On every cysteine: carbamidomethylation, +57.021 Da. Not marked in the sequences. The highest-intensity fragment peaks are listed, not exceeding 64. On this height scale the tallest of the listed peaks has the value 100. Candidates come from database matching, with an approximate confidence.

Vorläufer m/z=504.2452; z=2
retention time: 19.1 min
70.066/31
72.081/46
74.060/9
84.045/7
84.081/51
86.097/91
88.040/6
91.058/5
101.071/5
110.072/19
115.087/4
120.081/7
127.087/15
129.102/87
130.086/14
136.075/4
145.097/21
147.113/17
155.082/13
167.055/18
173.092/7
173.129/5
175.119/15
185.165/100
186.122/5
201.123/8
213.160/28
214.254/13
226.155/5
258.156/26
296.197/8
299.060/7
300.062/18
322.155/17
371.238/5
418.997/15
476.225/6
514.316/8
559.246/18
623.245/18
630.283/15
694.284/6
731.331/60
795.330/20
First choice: LVTAGEDM(+15.99)R
Assignment confidence: 99%
Chemical formula: C40H70N12O16S
Share of listed intensity explained: 54%
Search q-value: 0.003
Organism: Dreissena polymorpha
Precursor neutral mass: 1006.476 Da
Peak assignments: 175.119 [y1]; 322.155 [y2]; 623.245 [y5]; 694.284 [y6]; 795.330 [y7]; 213.160 [b2]; 258.156 [y2-CH4SO]; 559.246 [y5-CH4SO]; 630.283 [y6-CH4SO]; 731.331 [y7-CH4SO]; 296.197 [b3-H2O]; 185.165 [a2]; 72.081 [Imm-V]; 74.060 [Imm-T]; 84.045 [Imm-E-H2O]; 86.097 [Imm-L/I]; 88.040 [Imm-D]

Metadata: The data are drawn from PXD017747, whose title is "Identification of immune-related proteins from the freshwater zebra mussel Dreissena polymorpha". The analysed material came from Dreissena polymorpha. Cleaved with trypsin. Instrument | Q Exactive HF.